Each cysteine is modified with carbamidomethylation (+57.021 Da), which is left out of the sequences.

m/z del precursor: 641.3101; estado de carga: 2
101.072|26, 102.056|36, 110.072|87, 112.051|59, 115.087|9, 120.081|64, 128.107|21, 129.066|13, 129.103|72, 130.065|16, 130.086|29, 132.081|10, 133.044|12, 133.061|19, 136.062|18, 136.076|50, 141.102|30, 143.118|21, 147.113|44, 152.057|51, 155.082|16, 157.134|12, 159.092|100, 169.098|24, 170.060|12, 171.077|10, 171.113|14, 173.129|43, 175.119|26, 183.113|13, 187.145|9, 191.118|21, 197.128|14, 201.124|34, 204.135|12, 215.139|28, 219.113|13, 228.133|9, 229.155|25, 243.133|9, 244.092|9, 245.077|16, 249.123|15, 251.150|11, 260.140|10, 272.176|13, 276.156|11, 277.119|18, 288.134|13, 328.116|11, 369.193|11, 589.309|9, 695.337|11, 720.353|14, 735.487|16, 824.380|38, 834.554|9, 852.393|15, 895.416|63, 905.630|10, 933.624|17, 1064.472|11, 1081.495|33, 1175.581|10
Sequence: VTWAEQQYEK
How sure: almost certain, 99%
Calculated monoisotopic mass: 1280.6037 Da
Error: +1.5 ppm
Matched intensity: 41%
Backbone bonds with an ion: 6 of 9
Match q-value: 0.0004
Observed mass: 1280.606 Da
Order not fixed by the main ion series: V1-T2, Q6-Y8
Peak labels:
  147.11 y1
  276.16 y2
  695.34 y5
  824.38 y6
  895.42 y7
  1081.50 y8
  201.12 b2
  129.10 y1-H2O
  130.09 y1-NH3
  1064.47 y8-NH3
  183.11 b2-H2O
  369.19 b3-H2O
  173.13 a2
  101.07 Imm-Q
  102.06 Imm-E
  136.08 Imm-Y
  159.09 Imm-W

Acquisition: Sample from Mus musculus. Experimental condition: strain: NOD; material: pancreatic islets. The peptides result from digestion with trypsin. Data acquired on timsTOF. Peaks come from MaxQuant's processed lists, in which most multiply charged fragments are given as 1+.